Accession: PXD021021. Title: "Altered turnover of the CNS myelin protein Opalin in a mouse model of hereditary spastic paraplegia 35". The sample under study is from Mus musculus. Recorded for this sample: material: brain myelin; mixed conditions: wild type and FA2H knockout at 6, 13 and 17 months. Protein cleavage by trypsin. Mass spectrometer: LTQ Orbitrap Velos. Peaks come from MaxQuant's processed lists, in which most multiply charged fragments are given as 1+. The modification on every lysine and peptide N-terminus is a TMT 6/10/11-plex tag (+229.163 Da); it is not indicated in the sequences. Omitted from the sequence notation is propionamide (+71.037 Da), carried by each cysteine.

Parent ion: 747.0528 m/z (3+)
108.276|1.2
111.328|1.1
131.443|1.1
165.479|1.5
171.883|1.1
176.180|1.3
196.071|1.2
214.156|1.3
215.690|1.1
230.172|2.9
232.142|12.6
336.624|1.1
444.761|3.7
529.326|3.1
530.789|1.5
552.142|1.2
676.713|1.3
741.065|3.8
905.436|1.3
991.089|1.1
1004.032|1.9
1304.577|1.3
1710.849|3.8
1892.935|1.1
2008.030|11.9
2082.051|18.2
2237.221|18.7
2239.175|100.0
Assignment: AIDGVMFSEGDKSPDGR (confidence 0.90)
Modifications: only the fixed ones | Elemental formula: C90[13C]8H157N23[15N]2O32S | Monoisotopic mass: 2238.1356 Da | Precursor mass error: +0.4 ppm | Matched intensity: 71% | Protein match: Neural cell adhesion molecule 2 (Ncam2, O35136) | Position in protein: 337-353 | Residues whose order the peaks leave open: A1-D3, G4-E9, G10-D11, K12-D15, G16-R17
Ions assigned: 2239.175 parent, 232.142 y2, 2008.030 b15, 741.065 parent-H2O^3+, 1710.849 y14, 444.761 y6^2+, 529.326 b3, 230.172 intact tag, 530.789 y8^2+